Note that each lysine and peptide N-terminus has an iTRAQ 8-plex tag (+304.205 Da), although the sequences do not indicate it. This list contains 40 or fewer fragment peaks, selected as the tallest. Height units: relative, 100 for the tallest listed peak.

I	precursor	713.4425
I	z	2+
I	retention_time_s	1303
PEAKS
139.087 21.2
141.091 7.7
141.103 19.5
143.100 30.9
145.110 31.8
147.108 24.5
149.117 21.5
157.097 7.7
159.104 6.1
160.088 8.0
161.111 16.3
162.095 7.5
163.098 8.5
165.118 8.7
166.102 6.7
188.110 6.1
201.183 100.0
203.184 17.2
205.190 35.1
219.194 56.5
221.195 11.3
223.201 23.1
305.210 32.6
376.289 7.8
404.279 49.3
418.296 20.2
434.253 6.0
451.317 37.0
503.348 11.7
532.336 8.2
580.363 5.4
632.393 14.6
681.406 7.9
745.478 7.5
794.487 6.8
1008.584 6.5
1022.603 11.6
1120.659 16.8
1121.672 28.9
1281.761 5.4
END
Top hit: VVELTEK
Certainty: secure, 99%
Order not shown by the fragments: none
Ion assignments:
y_1: 451.317
y_2: 580.363
y_3: 681.406
y_4: 794.487
y_6: 1022.603
b_1: 404.279
b_2: 503.348
b_3: 632.393
b_4: 745.478
a_1: 376.289
whole tag: 305.210

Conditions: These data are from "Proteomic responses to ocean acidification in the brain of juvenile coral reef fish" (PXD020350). The specimen is from Acanthochromis polyacanthus. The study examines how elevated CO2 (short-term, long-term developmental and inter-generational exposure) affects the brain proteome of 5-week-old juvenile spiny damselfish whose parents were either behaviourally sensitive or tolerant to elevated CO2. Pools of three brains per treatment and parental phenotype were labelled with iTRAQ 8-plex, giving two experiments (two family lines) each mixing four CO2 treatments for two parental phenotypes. Recorded for this sample: material: whole brain; time: juvenile, 5 weeks old; extract: protein, tryptic peptides, SCX fractionated; mixed channels: control and elevated CO2 (short-term, long-term, inter-generational) for sensitive and tolerant parental phenotypes. Protein digestion was performed with trypsin. Spectra were acquired on Q Exactive HF.